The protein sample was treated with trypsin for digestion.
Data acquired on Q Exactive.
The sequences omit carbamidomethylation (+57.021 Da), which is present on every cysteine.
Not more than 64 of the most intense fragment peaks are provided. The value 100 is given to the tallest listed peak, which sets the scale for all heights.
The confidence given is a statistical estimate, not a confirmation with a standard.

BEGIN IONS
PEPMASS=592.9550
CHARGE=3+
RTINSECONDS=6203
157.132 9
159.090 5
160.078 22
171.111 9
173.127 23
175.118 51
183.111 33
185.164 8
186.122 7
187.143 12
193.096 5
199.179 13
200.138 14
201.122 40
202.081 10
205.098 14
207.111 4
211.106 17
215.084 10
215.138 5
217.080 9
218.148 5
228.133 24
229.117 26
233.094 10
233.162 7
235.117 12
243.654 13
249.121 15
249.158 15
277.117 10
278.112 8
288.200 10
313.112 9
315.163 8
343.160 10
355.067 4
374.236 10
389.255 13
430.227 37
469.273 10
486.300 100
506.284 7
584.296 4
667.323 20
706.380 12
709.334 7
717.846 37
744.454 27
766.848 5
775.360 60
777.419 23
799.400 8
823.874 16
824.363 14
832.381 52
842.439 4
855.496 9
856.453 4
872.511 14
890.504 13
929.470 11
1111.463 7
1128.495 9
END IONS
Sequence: no reliable match
Measured neutral mass: 1775.843 Da